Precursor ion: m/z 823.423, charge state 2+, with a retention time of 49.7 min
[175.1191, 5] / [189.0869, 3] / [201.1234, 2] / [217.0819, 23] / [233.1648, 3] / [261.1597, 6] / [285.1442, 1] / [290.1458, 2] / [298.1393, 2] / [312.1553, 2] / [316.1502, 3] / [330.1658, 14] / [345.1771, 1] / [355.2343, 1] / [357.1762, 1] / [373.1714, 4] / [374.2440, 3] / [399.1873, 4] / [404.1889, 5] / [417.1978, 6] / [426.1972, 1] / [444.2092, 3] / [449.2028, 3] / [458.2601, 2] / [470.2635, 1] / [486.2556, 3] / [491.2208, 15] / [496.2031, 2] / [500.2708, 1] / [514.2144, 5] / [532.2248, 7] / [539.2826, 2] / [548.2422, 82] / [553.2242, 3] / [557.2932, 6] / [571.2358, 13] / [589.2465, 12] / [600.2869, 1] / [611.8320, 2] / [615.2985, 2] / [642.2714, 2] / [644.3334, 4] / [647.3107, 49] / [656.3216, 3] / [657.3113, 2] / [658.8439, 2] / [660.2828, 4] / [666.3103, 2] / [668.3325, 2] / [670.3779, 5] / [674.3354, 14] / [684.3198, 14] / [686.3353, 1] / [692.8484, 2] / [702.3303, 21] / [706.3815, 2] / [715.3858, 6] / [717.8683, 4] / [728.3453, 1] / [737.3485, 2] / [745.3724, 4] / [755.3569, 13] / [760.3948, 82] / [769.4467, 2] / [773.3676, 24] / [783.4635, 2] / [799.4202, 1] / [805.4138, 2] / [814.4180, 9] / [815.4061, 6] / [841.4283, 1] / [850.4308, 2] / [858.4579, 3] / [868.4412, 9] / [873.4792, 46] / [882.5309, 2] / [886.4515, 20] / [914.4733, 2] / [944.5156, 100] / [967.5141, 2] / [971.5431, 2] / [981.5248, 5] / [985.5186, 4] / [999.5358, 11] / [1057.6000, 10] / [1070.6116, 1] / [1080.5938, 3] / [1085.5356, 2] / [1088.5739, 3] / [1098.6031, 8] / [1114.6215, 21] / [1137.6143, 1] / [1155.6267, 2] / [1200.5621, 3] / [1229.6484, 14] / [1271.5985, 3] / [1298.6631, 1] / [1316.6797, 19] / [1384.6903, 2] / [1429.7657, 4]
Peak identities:
175.12: y1+
290.15: y2+
404.19: y3+
491.22: y4+
548.24: y5+
647.31: y6+
760.39: y7+
873.48: y8+
944.52: y9+
1057.60: y10+
1114.62: y11+
1229.65: y12+
1316.68: y13+
658.84: y13++
1429.77: y14+
715.39: y14++
217.08: b2+
330.17: b3+
417.20: b4+
532.22: b5+
589.25: b6+
702.33: b7+
773.37: b8+
886.45: b9+
999.54: b10+
1098.60: b11+
1155.63: b12+
1298.66: y13-H2O+
706.38: y14-H2O++
312.16: b3-H2O+
399.19: b4-H2O+
514.21: b5-H2O+
571.24: b6-H2O+
684.32: b7-H2O+
755.36: b8-H2O+
868.44: b9-H2O+
981.52: b10-H2O+
1080.59: b11-H2O+
1137.61: b12-H2O+
189.09: a2+
674.34: a7+
745.37: a8+
858.46: a9+
971.54: a10+
1070.61: a11+
814.42: parent-H2O++
201.12: LS internal
298.14: LSD-H2O internal
316.15: LSD internal
355.23: GIAI internal
357.18: DGIA internal
373.17: LSDG internal
Leading candidate: SELSDGIAILVGSNDR (almost certain)
Backbone bonds with an ion: 14 of 15
Order taken from the database: S1-E2

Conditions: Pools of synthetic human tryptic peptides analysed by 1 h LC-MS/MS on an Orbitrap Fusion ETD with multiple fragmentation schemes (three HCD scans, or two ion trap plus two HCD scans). Experimental condition: run type: standard. The fragmentation method was HCD. The sample consists of synthetic peptides.